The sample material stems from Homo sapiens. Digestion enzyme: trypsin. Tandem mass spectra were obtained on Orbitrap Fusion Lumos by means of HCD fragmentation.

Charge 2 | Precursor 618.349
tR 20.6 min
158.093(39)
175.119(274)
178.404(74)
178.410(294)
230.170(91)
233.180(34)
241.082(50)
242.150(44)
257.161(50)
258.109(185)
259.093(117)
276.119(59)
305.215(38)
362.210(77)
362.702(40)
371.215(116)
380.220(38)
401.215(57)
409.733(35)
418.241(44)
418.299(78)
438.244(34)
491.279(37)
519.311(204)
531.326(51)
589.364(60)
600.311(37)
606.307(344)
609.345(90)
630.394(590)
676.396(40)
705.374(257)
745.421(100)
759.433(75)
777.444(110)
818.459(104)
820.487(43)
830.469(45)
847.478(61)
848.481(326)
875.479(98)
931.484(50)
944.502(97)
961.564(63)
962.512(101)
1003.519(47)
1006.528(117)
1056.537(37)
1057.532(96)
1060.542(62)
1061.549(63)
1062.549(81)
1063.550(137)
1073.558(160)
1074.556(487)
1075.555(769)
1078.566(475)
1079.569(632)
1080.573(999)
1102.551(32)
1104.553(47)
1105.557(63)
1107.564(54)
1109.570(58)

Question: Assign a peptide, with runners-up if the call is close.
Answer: (+304.21)-GEDVLGSVR
Estimated confidence: 99%

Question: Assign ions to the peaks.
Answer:
630.394  y6
606.307  b3
175.119  y1
705.374  b4
818.459  b5
962.512  b7
745.421  y7
875.479  b6
944.502  b7-H2O
609.345  prec-H2O²⁺
401.215  y4-NH3
531.326  y5
257.161  y2-NH3
418.241  y4
158.093  y1-NH3
305.215  whole tag
491.279  b2

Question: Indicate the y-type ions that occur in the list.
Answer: y1, y4, y5, y6 and y7.

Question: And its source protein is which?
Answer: Methionine--tRNA ligase, cytoplasmic (MARS1, P56192), residues 110 to 118.